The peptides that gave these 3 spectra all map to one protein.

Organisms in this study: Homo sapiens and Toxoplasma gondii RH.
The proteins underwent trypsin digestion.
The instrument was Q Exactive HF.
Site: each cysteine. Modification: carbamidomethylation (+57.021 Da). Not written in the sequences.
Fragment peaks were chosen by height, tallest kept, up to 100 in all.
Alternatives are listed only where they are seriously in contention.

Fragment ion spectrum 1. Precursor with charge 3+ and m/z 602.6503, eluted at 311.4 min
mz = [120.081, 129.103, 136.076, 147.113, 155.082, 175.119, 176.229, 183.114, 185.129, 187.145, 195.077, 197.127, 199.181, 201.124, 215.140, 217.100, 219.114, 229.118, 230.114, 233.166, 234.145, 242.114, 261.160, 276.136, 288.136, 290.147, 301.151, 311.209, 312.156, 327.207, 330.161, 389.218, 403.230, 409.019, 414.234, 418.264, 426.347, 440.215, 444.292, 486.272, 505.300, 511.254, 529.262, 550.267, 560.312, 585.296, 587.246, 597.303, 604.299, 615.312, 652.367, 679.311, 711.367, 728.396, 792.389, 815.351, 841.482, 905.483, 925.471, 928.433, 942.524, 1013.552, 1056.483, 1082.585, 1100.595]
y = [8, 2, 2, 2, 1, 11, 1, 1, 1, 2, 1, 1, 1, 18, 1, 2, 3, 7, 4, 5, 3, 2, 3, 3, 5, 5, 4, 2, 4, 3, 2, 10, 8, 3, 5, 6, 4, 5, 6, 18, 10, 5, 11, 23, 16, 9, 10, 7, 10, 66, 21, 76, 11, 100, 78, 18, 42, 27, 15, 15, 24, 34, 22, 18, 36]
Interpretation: DLTQALSATLLEM[+15.9949]LDR - 99%
Fragment assignments:
mz,ion
175.119,y1
201.124,a2
229.118,b2
290.147,y2
301.151,internal TQA
312.156,b3-H2O
403.230,y3
414.234,internal LTQA
440.215,b4-H2O
486.272,y4-CH4SO
511.254,b5-H2O
529.262,b5
550.267,y4
615.312,y5-CH4SO
679.311,y5
711.367,b7-H2O
728.396,y6-CH4SO
792.389,y6
841.482,y7-CH4SO
905.483,y7
942.524,y8-CH4SO
1100.595,y10-CH4SO
Further peaks fit a co-eluting peptide: LFQLLDDAREDVVDGAFSALSK, 4+, precursor 603.06. Ions: y1 147.113, y2 234.145, b2 261.160, b3 389.218, y4 418.264, y5 505.300, y6 652.367

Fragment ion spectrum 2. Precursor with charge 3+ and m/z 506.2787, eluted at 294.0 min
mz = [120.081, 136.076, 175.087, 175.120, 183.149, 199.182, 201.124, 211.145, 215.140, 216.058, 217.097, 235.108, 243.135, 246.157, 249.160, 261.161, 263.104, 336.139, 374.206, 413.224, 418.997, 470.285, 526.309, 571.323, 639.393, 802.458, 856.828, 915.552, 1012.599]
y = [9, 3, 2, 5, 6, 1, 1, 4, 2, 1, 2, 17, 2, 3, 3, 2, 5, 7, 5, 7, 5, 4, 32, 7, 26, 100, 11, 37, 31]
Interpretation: DFLEPLYLLTHR - 99%
Fragment assignments:
mz,ion
120.081,F immonium
136.076,Y immonium
175.120,y1
183.149,internal PL-CO
211.145,internal PL
215.140,internal LT
235.108,a2
243.135,internal LE
261.161,internal FL
263.104,b2
374.206,internal PLY
413.224,y3
526.309,y4
571.323,y9++
639.393,y5
802.458,y6
915.552,y7
1012.599,y8

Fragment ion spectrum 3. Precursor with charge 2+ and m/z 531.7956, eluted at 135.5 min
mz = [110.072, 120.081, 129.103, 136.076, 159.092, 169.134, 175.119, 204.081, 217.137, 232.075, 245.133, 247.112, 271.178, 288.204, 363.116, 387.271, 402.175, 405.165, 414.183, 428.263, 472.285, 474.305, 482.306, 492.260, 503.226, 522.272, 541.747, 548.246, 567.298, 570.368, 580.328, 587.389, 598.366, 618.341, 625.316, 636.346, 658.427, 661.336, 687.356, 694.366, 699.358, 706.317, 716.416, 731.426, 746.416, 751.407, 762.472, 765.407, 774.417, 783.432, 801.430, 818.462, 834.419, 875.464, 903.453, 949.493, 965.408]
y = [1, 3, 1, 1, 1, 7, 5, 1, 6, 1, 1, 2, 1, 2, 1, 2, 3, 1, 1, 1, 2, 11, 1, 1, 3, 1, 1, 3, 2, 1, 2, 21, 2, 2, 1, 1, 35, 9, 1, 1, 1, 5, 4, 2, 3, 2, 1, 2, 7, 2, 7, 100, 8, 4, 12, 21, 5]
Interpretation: LMCALSVLR - 99%
Fragment assignments:
mz,ion
175.119,y1
204.081,internal CA-CO
217.137,a2
232.075,internal CA
245.133,b2
271.178,y2-NH3
288.204,y2
363.116,internal MCA
387.271,y3
405.165,b3
474.305,y4
570.368,y5-NH3
587.389,y5
658.427,y6
801.430,y7-NH3
818.462,y7
949.493,y8

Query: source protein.
Importin-beta N-terminal domain-containing protein (BN1205_063990, V4ZJA7, Toxoplasma gondii).

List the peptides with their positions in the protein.
LMCALSVLR (165-173), DFLEPLYLLTHR (443-454), DLTQALSATLLEMLDR (632-647).

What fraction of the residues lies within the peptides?
Covered: 37 of 1095 residues = 3%.